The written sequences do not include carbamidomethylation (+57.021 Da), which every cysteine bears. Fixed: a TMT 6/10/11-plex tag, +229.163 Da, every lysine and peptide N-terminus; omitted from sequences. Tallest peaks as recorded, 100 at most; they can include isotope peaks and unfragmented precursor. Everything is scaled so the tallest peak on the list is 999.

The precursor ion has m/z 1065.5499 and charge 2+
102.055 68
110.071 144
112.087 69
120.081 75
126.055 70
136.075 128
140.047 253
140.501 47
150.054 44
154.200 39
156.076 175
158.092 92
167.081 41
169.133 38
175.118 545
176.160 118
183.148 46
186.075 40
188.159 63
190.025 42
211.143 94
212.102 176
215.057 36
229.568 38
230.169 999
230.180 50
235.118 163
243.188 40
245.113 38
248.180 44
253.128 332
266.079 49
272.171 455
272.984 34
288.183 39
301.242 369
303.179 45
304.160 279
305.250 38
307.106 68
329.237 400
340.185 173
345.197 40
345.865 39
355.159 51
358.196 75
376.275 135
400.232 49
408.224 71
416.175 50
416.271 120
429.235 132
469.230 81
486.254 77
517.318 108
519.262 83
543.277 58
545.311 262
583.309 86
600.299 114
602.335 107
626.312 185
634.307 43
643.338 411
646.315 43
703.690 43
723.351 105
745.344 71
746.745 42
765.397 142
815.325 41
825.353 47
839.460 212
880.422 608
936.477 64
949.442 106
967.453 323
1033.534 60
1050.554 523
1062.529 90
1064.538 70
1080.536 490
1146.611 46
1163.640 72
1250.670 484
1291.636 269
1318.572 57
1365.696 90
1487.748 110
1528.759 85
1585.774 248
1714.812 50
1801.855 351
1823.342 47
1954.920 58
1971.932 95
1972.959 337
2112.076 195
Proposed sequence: VSEGYDSLPNPVPLEER [very high, 99%]
Formula: C91[13C]4H149N22[15N]O32
Calculated monoisotopic mass: 2129.0844 Da
Share of listed intensity explained: 65%
Cleavages seen: 12 of 16
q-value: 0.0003
Protein match: PH domain-containing protein (NEMVEDRAFT_v1g240986, A7RVJ5)
Neutral mass: 2129.085 Da
Order not shown by the fragments: P9-N10, P11-V12, P13-E15
Ion assignments:
mz,ion
102.055,imm(E)
112.087,imm(R-NH3)
136.075,imm(Y)
158.092,y1-NH3
175.118,y1
183.148,int. LP-CO
211.143,int. LP
212.102,int. PN
230.169,intact tag
301.242,a1
304.160,y2
329.237,b1
340.185,int. PLE
408.224,int. PNPV
416.175,y3-NH3
416.271,b2
469.230,int. PLEE
517.318,a3
545.311,b3
602.335,b4
626.312,y5-NH3
643.338,y5
765.397,b5
839.460,y7
880.422,b6
936.477,y8-NH3
949.442,b7-H2O
967.453,b7
1033.534,y9-NH3
1050.554,y9
1062.529,b8-H2O
1080.536,b8
1146.611,y10-NH3
1163.640,y10
1250.670,y11
1291.636,b10
1365.696,y12
1487.748,b12
1528.759,y13
1585.774,y14
1714.812,y15
1801.855,y16

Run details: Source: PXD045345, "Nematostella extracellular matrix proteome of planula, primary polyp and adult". The sample was sourced from Nematostella vectensis. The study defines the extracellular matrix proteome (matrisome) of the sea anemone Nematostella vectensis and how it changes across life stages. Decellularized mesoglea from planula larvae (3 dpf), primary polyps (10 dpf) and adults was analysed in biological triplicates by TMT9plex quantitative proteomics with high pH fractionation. Conditions of this sample: material: decellularized mesoglea (extracellular matrix). Digestion was done with trypsin. The spectra were recorded on Q Exactive.